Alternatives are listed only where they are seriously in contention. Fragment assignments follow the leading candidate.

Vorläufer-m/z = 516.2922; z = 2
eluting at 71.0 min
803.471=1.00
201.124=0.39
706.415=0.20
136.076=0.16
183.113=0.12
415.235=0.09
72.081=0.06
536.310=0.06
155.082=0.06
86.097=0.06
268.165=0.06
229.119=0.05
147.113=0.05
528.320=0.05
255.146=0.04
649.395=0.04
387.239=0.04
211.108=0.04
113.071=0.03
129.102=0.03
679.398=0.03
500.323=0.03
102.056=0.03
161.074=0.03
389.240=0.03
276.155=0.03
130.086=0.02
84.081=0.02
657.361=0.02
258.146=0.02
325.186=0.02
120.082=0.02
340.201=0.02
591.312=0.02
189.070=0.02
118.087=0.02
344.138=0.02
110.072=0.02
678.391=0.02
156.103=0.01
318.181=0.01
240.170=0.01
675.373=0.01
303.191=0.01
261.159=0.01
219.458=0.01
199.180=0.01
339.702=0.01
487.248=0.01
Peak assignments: 803.471 y7, 201.124 a2, 706.415 y6, 415.235 int(PGLF), 72.081 Imm-V, 536.310 y4, 155.082 int(PG), 86.097 Imm-L/I, 268.165 int(PGL), 229.119 b2, 147.113 y1, 528.320 int(PGLFI), 649.395 y5, 211.108 b2-H2O, 129.102 y1-H2O, 102.056 a1, 389.240 y3, 276.155 y2, 130.086 y1-NH3, 84.081 Imm-K-NH3, 657.361 int(PGLFIE), 258.146 y2-H2O, 120.082 Imm-F, 318.181 int(GLF), 261.159 int(LF)
Candidates, best first:
1. EVPGLFIEK | 99%
Modifications: none
Molecular formula: C49H78N10O14
Calculated mass: 1030.5699 Da
Matched intensity: 77%
Backbone bonds with an ion: 7 of 8
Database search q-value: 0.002
Protein match: Tyrosine-protein kinase BAZ1B (BAZ1B, Q9UIG0)
Observed mass: 1030.570 Da

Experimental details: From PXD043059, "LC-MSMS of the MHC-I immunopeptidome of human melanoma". Species: Homo sapiens. Conditions of this sample: extract: MHC class I immunoprecipitated peptides. Keep in mind that nobody digested this sample with a protease before measuring it. The mass spectrometer was orbitrap.